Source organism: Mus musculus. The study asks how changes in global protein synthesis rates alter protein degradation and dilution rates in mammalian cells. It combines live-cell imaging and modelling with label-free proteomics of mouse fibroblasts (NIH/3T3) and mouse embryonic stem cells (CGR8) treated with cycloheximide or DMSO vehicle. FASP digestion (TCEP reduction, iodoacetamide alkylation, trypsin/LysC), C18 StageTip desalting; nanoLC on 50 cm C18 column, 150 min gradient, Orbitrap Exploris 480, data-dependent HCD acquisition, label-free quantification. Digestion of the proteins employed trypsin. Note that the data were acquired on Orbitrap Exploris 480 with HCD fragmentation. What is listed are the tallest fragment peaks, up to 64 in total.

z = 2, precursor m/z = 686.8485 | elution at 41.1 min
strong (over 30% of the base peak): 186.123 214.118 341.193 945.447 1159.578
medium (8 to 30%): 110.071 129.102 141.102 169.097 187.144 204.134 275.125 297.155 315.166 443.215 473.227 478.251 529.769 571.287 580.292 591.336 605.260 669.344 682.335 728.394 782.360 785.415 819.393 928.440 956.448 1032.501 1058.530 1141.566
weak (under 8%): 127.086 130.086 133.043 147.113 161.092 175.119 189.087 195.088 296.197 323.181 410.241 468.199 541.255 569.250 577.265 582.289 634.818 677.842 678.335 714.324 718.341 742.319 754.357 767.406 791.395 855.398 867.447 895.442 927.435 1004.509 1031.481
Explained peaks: 147.113 is y1 +K | 204.134 is y2 +G | 341.193 is y3 +H | 478.251 is y4 +H | 591.336 is y5 +L | 728.394 is y6 +H | 785.415 is y7 +G | 945.447 is y8 +C[+57.0215] | 473.227 is y8(2+) | 1058.530 is y9 +L | 529.769 is y9(2+) | 1159.578 is y10 +T | 580.292 is y10(2+) | 214.118 is b2 +NV | 315.166 is b3 +T | 782.360 is b7 | 895.442 is b8 +L | 1032.501 is b9 +H | 129.102 is y1-H2O | 130.086 is y1-NH3 | 323.181 is y3-H2O | 1141.566 is y10-H2O | 571.287 is y10-H2O(2+) | 297.155 is b3-H2O | 410.241 is b4-H2O | 186.123 is a2 | 867.447 is a8 | 1004.509 is a9 | 677.842 is p-H2O(2+) | 678.335 is p-NH3(2+) | 195.088 is internal GH | 275.125 is internal HH | 468.199 is internal LC[+57.0215]GH | 110.071 is immonium H | 133.043 is immonium C(cam)
What it could be: {"NVTLC[+57.0215]GHLHHGK": 0.99}
PTMs: carbamidomethylation on C5 | Chemical formula: C58H93N21O16S | Calculated monoisotopic mass: 1371.6830 Da | Explained intensity: 77% | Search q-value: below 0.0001 | Protein: 116 kDa U5 small nuclear ribonucleoprotein component (Eftud2, O08810) | Location: 130-141 | Measured neutral mass: 1371.682 Da | Order not shown by the fragments: N1-V2